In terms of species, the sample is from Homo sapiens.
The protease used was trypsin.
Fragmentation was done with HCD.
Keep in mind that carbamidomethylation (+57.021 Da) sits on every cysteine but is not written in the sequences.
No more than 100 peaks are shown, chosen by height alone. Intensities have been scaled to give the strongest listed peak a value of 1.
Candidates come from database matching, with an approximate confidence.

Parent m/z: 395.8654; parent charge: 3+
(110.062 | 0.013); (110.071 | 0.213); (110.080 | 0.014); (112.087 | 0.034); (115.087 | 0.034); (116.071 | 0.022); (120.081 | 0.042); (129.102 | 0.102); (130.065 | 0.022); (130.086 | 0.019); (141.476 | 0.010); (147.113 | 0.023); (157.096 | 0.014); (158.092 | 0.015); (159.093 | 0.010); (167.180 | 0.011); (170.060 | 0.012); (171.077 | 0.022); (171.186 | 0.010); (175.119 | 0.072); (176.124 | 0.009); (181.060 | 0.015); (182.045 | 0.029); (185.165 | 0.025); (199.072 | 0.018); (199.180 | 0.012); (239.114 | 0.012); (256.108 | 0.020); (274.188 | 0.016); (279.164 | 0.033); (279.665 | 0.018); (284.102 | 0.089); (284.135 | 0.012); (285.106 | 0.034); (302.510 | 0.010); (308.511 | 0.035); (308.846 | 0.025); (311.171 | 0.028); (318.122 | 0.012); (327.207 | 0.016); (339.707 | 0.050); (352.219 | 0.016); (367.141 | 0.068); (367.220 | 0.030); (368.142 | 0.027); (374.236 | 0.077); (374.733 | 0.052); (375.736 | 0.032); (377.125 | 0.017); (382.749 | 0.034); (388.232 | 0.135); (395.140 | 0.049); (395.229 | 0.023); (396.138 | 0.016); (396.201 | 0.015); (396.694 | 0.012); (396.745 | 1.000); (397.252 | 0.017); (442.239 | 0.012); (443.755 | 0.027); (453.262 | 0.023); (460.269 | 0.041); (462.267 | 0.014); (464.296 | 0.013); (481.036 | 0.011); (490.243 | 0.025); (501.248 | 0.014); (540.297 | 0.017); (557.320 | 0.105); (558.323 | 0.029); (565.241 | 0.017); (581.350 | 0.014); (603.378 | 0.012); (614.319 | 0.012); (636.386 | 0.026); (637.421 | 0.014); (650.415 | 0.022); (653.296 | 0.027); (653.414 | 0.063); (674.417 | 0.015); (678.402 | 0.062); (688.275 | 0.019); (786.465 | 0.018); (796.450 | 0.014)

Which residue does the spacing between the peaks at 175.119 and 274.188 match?
They sit 99.069 apart, and that matches valine (V) (residue mass 99.068).

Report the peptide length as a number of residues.
A total of 9 residues.

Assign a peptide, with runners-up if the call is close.
DM[+15.9949]HTKPWVR
How sure: 0.99
Alternative assignments: -

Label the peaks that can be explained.
imm. H: 110.071
imm. R-NH3: 112.087
y1-NH3: 158.092
imm. W: 159.093
y1: 175.119
y1 M+1: 176.124
b2-CH4SO: 199.072
y2: 274.188
y4 2+: 279.164
y4 2+ M+1: 279.665
y7 3+: 308.511
y7 3+ M+1: 308.846
y7-H2O 2+: 453.262
y3: 460.269
y7 2+: 462.267
y4-NH3: 540.297
y4: 557.320
y4 M+1: 558.323
y6: 786.465